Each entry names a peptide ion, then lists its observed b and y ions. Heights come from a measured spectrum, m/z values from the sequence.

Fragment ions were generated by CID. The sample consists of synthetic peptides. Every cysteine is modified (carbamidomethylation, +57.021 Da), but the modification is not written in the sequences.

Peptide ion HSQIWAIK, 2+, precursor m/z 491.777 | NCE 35
147.1128, int 14 <y1>;
225.0982, int 22 <b2>;
260.1969, int 15 <y2>;
326.6637, int 8 <b5 2+>;
331.2340, int 13 <y3>;
353.1568, int 7 <b3>;
362.1823, int 13 <b6 2+>;
418.7243, int 4 <b7 2+>;
466.2408, int 12 <b4>;
517.3133, int 15 <y4>;
630.3973, int 14 <y5>;
652.3202, int 12 <b5>;
723.3573, int 55 <b6>;
758.4559, int 54 <y6>;
836.4413, int 62 <b7>;
845.4880, int 100 <y7>

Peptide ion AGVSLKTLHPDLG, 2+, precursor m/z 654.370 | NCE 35
315.1663, int 2 <b4>;
326.1767, int 11 <y6 2+>;
329.2001, int 1 <b7 2+>;
401.2031, int 46 <y4>;
428.2504, int 5 <b5>;
440.7480, int 3 <y8 2+>;
454.2716, int 7 <b9 2+>;
502.7980, int 2 <b10 2+>;
538.2620, int 13 <y5>;
540.8060, int 16 <y10 2+>;
556.3453, int 3 <b6>;
560.3115, int 75 <b11 2+>;
590.3402, int 7 <y11 2+>;
616.8535, int 51 <b12 2+>;
618.8510, int 5 <y12 2+>;
752.3937, int 19 <y7>;
770.4771, int 12 <b8>;
880.4887, int 18 <y8>;
907.5359, int 100 <b9>;
993.5728, int 5 <y9>;
1080.6047, int 6 <y10>

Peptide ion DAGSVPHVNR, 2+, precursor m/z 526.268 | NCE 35
175.1190, int 1 <y1>;
187.0713, int 3 <b2>;
244.0928, int 3 <b3>;
289.1619, int 4 <y2>;
311.6746, int 10 <y5 2+>;
331.1248, int 8 <b4>;
361.2088, int 3 <y6 2+>;
388.2303, int 4 <y3>;
404.7249, int 2 <y7 2+>;
430.1932, int 7 <b5>;
433.2356, int 14 <y8 2+>;
468.7541, int 15 <y9 2+>;
622.3420, int 100 <y5>;
664.3049, int 2 <b7>;
721.4104, int 6 <y6>;
763.3734, int 3 <b8>;
808.4424, int 2 <y7>;
865.4639, int 2 <y8>;
877.4163, int 2 <b9>

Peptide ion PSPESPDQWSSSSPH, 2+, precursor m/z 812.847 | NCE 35
340.1616, int 2 <y3>;
411.1874, int 6 <b4>;
498.2195, int 4 <b5>;
514.2256, int 6 <y5>;
515.7148, int 3 <y9 2+>;
564.2413, int 1 <y10 2+>;
595.2722, int 1 <b6>;
601.2576, int 17 <y6>;
607.7573, int 12 <y11 2+>;
710.2991, int 6 <b7>;
720.8049, int 100 <y13 2+>;
764.3210, int 28 <y14 2+>;
787.3369, int 17 <y7>;
838.3577, int 7 <b8>;
915.3955, int 12 <y8>;
1024.4370, int 2 <b9>;
1030.4225, int 3 <y9>;
1111.4691, int 2 <b10>;
1127.4752, int 42 <y10>;
1198.5011, int 2 <b11>;
1214.5072, int 16 <y11>;
1285.5331, int 1 <b12>;
1343.5498, int 1 <y12>;
1372.5652, int 4 <b13>;
1440.6027, int 4 <y13>

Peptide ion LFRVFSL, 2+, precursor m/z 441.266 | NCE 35
132.1019, int 13 <y1>;
219.1339, int 64 <y2>;
261.1598, int 12 <b2>;
332.2025, int 2 <b5 2+>;
366.2024, int 28 <y3>;
375.7185, int 33 <b6 2+>;
384.7238, int 9 <y6 2+>;
417.2609, int 23 <b3>;
465.2708, int 7 <y4>;
516.3293, int 23 <b4>;
621.3719, int 51 <y5>;
663.3977, int 100 <b5>;
750.4297, int 72 <b6>;
768.4403, int 23 <y6>

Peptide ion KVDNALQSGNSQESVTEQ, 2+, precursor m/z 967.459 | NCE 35
343.1976, int 3 <b3>;
377.1667, int 23 <y3>;
457.2405, int 3 <b4>;
476.2351, int 5 <y4>;
528.2776, int 16 <b5>;
563.2672, int 10 <y5>;
621.8073, int 6 <b12 2+>;
641.3617, int 45 <b6>;
686.3286, int 1 <b13 2+>;
692.3098, int 9 <y6>;
729.8446, int 5 <b14 2+>;
769.4203, int 88 <b7>;
779.3788, int 13 <b15 2+>;
820.3683, int 26 <y7>;
829.9026, int 35 <b16 2+>;
856.4523, int 32 <b8>;
894.4240, int 65 <b17 2+>;
907.4003, int 15 <y8>;
913.4738, int 16 <b9>;
1021.4432, int 6 <y9>;
1027.5167, int 33 <b10>;
1078.4647, int 21 <y10>;
1114.5487, int 14 <b11>;
1165.4967, int 68 <y11>;
1242.6073, int 30 <b12>;
1293.5553, int 44 <y12>;
1371.6499, int 46 <b13>;
1406.6394, int 12 <y13>;
1458.6819, int 15 <b14>;
1477.6765, int 5 <y14>;
1557.7504, int 100 <b15>;
1591.7195, int 4 <y15>;
1658.7980, int 19 <b16>;
1706.7463, int 3 <y16>;
1787.8406, int 3 <b17>

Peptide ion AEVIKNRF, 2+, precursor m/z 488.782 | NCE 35
201.0870, int 43 <b2>;
282.6663, int 6 <y4 2+>;
300.1554, int 43 <b3>;
322.1874, int 4 <y2>;
339.2083, int 11 <y5 2+>;
388.7425, int 100 <y6 2+>;
406.2429, int 23 <b7 2+>;
413.2395, int 6 <b4>;
436.2303, int 43 <y3>;
453.2638, int 15 <y7 2+>;
564.3253, int 77 <y4>;
677.4093, int 60 <y5>;
776.4777, int 21 <y6>

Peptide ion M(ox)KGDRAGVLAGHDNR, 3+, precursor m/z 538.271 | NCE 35
175.1190, int 2 <y1>;
271.1275, int 8 <y4 2+>;
276.1376, int 2 <b2>;
289.1619, int 54 <y2>;
299.6382, int 7 <y5 2+>;
335.1568, int 7 <y6 2+>;
391.6988, int 7 <y7 2+>;
404.1888, int 7 <y3>;
416.2107, int 7 <b8 2+>;
441.2330, int 2 <y8 2+>;
448.1860, int 3 <b4>;
469.7438, int 2 <y9 2+>;
472.7527, int 16 <b9 2+>;
505.2623, int 13 <y10 2+>;
508.2713, int 22 <b10 2+>;
583.3129, int 5 <y11 2+>;
598.2692, int 28 <y5>;
605.3115, int 7 <b12 2+>;
640.8264, int 4 <y12 2+>;
662.8250, int 100 <b13 2+>;
669.3063, int 70 <y6>;
719.8464, int 2 <b14 2+>;
732.3458, int 2 <b7>;
733.3846, int 7 <y14 2+>;
782.3904, int 6 <y7>;
831.4141, int 6 <b8>;
944.4982, int 4 <b9>;
1015.5353, int 3 <b10>;
1072.5568, int 2 <b11>

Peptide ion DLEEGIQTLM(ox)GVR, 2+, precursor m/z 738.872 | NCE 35
229.1183, int 4 <b2>;
274.1874, int 4 <y2>;
331.2088, int 24 <y3>;
358.1609, int 10 <b3>;
478.2442, int 30 <y4>;
487.2035, int 11 <b4>;
544.2249, int 13 <b5>;
560.2950, int 8 <y10 2+>;
591.3283, int 19 <y5>;
624.8163, int 100 <y11 2+>;
657.3090, int 49 <b6>;
681.3583, int 21 <y12 2+>;
692.3760, int 46 <y6>;
785.3676, int 17 <b7>;
820.4346, int 79 <y7>;
886.4153, int 13 <b8>;
933.5186, int 14 <y8>;
990.5401, int 32 <y9>;
999.4993, int 17 <b9>;
1119.5826, int 22 <y10>;
1146.5347, int 25 <b10>;
1203.5562, int 3 <b11>;
1248.6252, int 4 <y11>;
1302.6246, int 91 <b12>

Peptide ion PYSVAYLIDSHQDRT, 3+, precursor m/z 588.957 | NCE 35
261.1234, int 7 <b2>;
276.1666, int 3 <y2>;
328.6592, int 3 <y5 2+>;
348.1554, int 4 <b3>;
372.1752, int 9 <y6 2+>;
391.1936, int 6 <y3>;
429.6887, int 6 <y7 2+>;
447.2238, int 3 <b4>;
486.2307, int 8 <y8 2+>;
518.2609, int 6 <b5>;
519.2521, int 11 <y4>;
542.7727, int 15 <y9 2+>;
623.8088, int 1 <b11 2+>;
624.3044, int 17 <y10 2+>;
656.3110, int 5 <y5>;
659.8229, int 26 <y11 2+>;
681.3243, int 6 <b6>;
687.8381, int 3 <b12 2+>;
709.3572, int 9 <y12 2+>;
743.3431, int 14 <y6>;
745.3515, int 6 <b13 2+>;
752.8732, int 100 <y13 2+>;
794.4083, int 3 <b7>;
823.4021, int 24 <b14 2+>;
834.4048, int 25 <y14 2+>;
858.3701, int 8 <y7>;
907.4924, int 1 <b8>;
971.4541, int 4 <y8>;
1022.5193, int 2 <b9>;
1084.5382, int 1 <y9>

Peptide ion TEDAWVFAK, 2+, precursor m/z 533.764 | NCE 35
218.1499, int 3 <y2>;
231.0975, int 27 <b2>;
232.6470, int 1 <y4 2+>;
346.1245, int 9 <b3>;
365.2183, int 11 <y3>;
417.1616, int 8 <b4>;
418.7187, int 1 <y7 2+>;
464.2867, int 11 <y4>;
603.2409, int 4 <b5>;
650.3661, int 18 <y5>;
702.3093, int 4 <b6>;
721.4032, int 13 <y6>;
836.4301, int 100 <y7>;
849.3777, int 2 <b7>;
920.4149, int 4 <b8>;
965.4727, int 2 <y8>

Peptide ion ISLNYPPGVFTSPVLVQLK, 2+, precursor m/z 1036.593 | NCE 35
388.2554, int 3 <y3>;
487.3239, int 2 <y4>;
591.3137, int 8 <b5>;
600.4079, int 2 <y5>;
688.3665, int 2 <b6>;
692.9136, int 2 <y13 2+>;
741.4399, int 100 <y14 2+>;
796.5291, int 6 <y7>;
822.9716, int 12 <y15 2+>;
879.9931, int 1 <y16 2+>;
883.5612, int 6 <y8>;
936.5351, int 4 <y17 2+>;
941.5091, int 10 <b9>;
984.6088, int 6 <y9>;
1088.5775, int 2 <b10>;
1131.6772, int 24 <y10>;
1189.6252, int 1 <b11>;
1230.7456, int 2 <y11>;
1276.6572, int 2 <b12>;
1287.7671, int 2 <y12>;
1384.8198, int 12 <y13>;
1472.7784, int 2 <b14>;
1481.8727, int 68 <y14>;
1585.8624, int 1 <b15>;
1644.9359, int 2 <y15>;
1684.9309, int 4 <b16>

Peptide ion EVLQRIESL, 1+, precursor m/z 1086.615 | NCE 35
342.2024, int 1 <b3>;
470.2609, int 2 <b4>;
617.3617, int 6 <y5>;
626.3621, int 31 <b5>;
739.4461, int 16 <b6>;
745.4203, int 5 <y6>;
858.5043, int 6 <y7>;
868.4887, int 100 <b7>;
955.5208, int 46 <b8>;
957.5728, int 68 <y8>

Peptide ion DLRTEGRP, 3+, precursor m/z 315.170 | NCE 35
193.1133, int 4 <b3 2+>;
229.1183, int 15 <b2>;
243.6372, int 2 <b4 2+>;
272.1717, int 2 <y2>;
280.1454, int 6 <y5 2+>;
308.1585, int 5 <b5 2+>;
329.1932, int 31 <y3>;
358.1959, int 100 <y6 2+>;
385.2194, int 4 <b3>;
414.7379, int 7 <y7 2+>;
458.2358, int 3 <y4>;
559.2834, int 2 <y5>